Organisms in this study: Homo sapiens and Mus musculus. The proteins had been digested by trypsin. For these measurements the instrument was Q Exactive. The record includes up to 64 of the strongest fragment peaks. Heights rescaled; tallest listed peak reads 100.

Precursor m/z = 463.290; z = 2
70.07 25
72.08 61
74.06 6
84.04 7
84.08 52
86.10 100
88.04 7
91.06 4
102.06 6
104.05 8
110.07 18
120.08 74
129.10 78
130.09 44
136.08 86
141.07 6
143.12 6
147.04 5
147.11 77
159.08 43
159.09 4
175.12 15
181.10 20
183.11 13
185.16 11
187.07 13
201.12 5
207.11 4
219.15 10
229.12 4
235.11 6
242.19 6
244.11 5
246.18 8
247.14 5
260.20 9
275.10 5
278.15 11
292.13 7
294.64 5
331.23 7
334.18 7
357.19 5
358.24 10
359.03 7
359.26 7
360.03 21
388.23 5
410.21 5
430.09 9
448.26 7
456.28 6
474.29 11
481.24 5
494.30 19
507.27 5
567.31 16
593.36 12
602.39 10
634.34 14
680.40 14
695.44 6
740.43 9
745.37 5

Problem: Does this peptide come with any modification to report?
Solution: Yes. The peptide carries the following: cyclisation to pyroglutamate on the N-terminus.

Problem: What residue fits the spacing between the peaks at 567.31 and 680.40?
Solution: The step is 113.09; leucine or isoleucine (L/I) has residue mass 113.08 and matches it.

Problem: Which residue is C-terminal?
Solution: Lysine, K.

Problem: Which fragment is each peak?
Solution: y1 +K 147.11, y2 +V 246.18, y3 +L 359.26, y4 +D 474.29, y5 +K 602.39, y6++ +L 358.24, b5 567.31, b6 +L 680.40, y1-H2O 129.10, y1-NH3 130.09, y4-H2O 456.28, a1 84.04, a2 183.11, immonium V 72.08, immonium K-NH3 84.08, immonium L/I 86.10, immonium D 88.04

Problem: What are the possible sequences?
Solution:
1. (-17.03)-QVLKDLVK, firm, 99%
Probably co-isolated: DAFVYAIK, charge 2, m/z 463.75; its peaks: b2 187.07, y2 260.20, y3 331.23, y4 494.30, y5 593.36, y6 740.43